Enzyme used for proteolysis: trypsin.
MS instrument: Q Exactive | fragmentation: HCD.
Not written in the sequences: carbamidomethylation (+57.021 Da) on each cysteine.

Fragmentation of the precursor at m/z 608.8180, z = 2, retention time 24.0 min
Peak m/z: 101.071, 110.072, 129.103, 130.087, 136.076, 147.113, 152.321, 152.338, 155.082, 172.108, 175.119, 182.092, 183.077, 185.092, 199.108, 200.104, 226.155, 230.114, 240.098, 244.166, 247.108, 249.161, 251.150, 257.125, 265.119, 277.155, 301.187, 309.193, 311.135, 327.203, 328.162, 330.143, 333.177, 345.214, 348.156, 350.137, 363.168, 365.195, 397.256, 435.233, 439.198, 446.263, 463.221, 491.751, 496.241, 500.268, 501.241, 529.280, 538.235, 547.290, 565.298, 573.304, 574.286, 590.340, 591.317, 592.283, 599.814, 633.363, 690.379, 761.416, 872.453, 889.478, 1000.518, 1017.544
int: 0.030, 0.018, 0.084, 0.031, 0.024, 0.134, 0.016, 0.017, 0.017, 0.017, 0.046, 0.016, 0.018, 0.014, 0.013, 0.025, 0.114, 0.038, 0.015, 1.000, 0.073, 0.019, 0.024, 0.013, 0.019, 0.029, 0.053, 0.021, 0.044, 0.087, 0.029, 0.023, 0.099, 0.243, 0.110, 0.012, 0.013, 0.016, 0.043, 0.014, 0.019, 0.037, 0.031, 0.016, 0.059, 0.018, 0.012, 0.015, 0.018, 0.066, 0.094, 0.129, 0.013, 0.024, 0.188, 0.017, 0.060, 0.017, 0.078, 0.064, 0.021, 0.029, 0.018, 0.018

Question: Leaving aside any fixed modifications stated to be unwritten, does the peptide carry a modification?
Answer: No, none.

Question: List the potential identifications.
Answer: QAQQAGGSQTLK
Confidence in the match: 99%
Not ruled out: none found

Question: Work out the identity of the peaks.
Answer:
y(1)	147.11
y(6)	633.36
y(7)	690.38
y(8)	761.42
y(9)	889.48
y(10)	1017.54
b(2)	200.10
b(3)	328.16
y(1)-18	129.10
y(1)-17	130.09
y(9)-17	872.45
y(10)-17	1000.52
y(10)-18^2	500.27
b(2)-18	182.09
b(2)-17	183.08
b(3)-17	311.14
b(4)-17	439.20
a(1)	101.07
a(2)	172.11
precursor-18^2	599.81

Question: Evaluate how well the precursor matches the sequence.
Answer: The computed m/z is 608.8177; the error is therefore +0.6 ppm.

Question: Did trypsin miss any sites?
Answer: Count: 0.

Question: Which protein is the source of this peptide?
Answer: Septin (RCJMB04_3d14, Q5ZM42, Gallus gallus), residues 408 to 419 (not unique: other genes encoding it, 1).